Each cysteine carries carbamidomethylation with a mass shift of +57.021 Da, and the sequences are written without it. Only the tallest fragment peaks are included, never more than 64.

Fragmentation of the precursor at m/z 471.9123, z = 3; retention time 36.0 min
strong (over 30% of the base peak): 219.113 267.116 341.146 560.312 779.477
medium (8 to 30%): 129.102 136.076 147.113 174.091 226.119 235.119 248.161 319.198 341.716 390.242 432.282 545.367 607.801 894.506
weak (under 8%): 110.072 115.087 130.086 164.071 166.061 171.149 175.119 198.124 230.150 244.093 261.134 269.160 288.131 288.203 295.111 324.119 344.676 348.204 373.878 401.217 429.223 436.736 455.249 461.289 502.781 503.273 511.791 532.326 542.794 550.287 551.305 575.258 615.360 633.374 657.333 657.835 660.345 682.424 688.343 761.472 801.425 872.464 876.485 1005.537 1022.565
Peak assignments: 147.113 [y1 +K] | 248.161 [y2 +T] | 319.198 [y3 +A] | 432.282 [y4 +I] | 545.367 [y5 +I] | 682.424 [y6 +H] | 341.716 [y6^2+] | 779.477 [y7 +P] | 390.242 [y7^2+] | 894.506 [y8 +N[Deamidated]] | 1022.565 [y9 +Q] | 560.312 [y10^2+ +P] | 373.878 [y10^3+] | 295.111 [b2 +YM] | 129.102 [y1-18] | 130.086 [y1-17] | 230.150 [y2-18] | 761.472 [y7-18] | 1005.537 [y9-17] | 502.781 [y9-18^2+] | 503.273 [y9-17^2+] | 551.305 [y10-18^2+] | 267.116 [a2] | 198.124 [internal PQ-28] | 226.119 [internal PQ] | 235.119 [internal PH] | 244.093 [internal QN[Deamidated]] | 341.146 [internal PQN[Deamidated]] | 348.204 [internal PHI] | 461.289 [internal PHII] | 532.326 [internal PHIIA] | 575.258 [internal PQN[Deamidated]PH] | 633.374 [internal PHIIAT] | 688.343 [internal PQN[Deamidated]PHI] | 110.072 [imm(H)] | 136.076 [imm(Y)]
Peptide call: YMPQN[Deamidated]PHIIATK
Reliability: 0.98
Mods: deamidation on N5
Monoisotopic mass: 1412.7122 Da
Protein match: Histone-binding protein RBBP7 (RBBP7, Q16576)
Species: Homo sapiens
Observed mass: 1412.715 Da

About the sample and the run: organism=Homo sapiens. Proteins were proteolysed with trypsin. Fragmentation: HCD.